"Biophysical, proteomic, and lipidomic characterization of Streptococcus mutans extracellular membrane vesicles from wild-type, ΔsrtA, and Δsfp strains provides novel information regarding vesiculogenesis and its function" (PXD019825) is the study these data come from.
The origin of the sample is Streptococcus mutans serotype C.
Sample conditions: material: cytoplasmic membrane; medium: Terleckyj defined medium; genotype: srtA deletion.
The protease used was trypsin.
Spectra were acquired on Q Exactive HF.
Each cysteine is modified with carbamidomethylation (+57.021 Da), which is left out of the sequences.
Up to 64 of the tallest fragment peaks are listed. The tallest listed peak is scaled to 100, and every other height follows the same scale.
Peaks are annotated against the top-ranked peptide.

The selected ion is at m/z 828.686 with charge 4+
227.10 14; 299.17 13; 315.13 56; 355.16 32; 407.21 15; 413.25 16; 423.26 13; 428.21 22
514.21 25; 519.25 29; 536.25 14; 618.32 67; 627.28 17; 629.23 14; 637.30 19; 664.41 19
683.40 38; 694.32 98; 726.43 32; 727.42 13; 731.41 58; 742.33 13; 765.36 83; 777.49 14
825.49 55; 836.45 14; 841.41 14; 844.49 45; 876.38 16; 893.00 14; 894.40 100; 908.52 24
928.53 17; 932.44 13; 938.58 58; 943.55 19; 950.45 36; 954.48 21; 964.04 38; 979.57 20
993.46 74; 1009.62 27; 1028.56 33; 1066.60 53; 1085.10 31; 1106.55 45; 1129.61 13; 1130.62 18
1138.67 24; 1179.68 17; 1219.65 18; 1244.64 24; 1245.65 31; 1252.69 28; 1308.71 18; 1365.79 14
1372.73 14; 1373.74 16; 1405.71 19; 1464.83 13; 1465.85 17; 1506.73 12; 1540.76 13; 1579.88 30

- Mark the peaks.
  227.10 int(PE); 315.13 int(AEN); 407.21 y3; 413.25 b7^2+; 428.21 int(IAEN); 514.21 int(PETGE); 536.25 y4; 637.30 y5; 683.40 b12^2+; 694.32 y6; 726.43 b6; 765.36 y7; 825.49 b7; 876.38 y8-18; 894.40 y8; 938.58 b8; 993.46 y9; 1009.62 b9; 1106.55 y10; 1138.67 b10; 1219.65 y11; 1252.69 b11; 1365.79 b12; 1405.71 y13; 1464.83 b13; 1506.73 y14; 1579.88 b14

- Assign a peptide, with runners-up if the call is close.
  1) TRLLNQVIAENLVDPETGEILVEAGTEMTR (99%)
Apparently also in the isolation window: VSANGKEYTPQEISAMILQYLK/3 at m/z 828.44, with 423.26 y3; 664.41 y5; 777.49 y6; 908.52 y7; 950.45 b9; 979.57 y8; 1066.60 y9; 1179.68 y10; 1308.71 y11